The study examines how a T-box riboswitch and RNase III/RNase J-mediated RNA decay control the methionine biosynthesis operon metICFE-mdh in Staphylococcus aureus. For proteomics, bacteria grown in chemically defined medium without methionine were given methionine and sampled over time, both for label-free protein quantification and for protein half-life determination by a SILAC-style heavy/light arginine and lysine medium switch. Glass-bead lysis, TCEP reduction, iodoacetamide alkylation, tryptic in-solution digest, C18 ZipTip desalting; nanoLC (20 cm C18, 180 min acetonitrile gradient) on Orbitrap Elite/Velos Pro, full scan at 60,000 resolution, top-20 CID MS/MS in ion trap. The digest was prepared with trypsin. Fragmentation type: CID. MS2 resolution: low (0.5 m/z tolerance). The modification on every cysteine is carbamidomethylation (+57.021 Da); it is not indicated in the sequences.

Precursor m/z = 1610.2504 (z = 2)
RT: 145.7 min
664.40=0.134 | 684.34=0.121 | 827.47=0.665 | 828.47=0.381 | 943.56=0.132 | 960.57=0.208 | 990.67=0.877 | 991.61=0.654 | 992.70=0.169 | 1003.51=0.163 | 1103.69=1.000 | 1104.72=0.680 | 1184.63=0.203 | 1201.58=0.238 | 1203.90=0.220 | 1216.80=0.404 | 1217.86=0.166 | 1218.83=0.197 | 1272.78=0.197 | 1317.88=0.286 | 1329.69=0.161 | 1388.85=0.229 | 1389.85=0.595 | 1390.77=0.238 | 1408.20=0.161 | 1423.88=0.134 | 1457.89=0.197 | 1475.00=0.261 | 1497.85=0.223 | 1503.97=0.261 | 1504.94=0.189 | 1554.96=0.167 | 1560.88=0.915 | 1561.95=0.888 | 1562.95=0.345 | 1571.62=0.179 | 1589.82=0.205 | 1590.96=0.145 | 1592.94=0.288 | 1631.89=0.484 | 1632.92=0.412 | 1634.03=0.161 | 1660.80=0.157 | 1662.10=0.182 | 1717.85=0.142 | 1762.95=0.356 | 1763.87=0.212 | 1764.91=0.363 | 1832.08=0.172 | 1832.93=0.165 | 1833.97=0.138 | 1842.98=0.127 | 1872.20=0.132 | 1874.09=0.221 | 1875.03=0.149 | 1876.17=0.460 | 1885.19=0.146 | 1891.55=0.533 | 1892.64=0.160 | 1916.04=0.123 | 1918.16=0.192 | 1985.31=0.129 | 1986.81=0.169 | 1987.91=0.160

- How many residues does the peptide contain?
  Residues: 31.

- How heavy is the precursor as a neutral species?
  The calculation (m/z − 1.00728) × 2 returns 3218.486 Da.

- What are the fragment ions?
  {"664.40": "y6+", "827.47": "y7+", "990.67": "y8+", "1103.69": "y9+", "1216.80": "y10+", "1317.88": "y11+", "1388.85": "y12+", "1503.97": "y13+", "1560.88": "y14+", "1631.89": "y15+", "1762.95": "y16+", "960.57": "b10+", "1201.58": "b13+", "1329.69": "b14+", "1457.89": "b15+", "1832.08": "b19+", "943.56": "b10-NH3+", "1184.63": "b13-NH3+", "1003.51": "a11+", "828.47": "y7+ M+1", "991.61": "y8+ M+1", "1104.72": "y9+ M+1", "1217.86": "y10+ M+1", "1504.94": "y13+ M+1", "1561.95": "y14+ M+1", "1632.92": "y15+ M+1", "1763.87": "y16+ M+1", "1832.93": "b19+ M+1"}

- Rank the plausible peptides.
  AAMNADTDGLAGLQQMAGDATLLYYTTDEAK
P(correct): 99%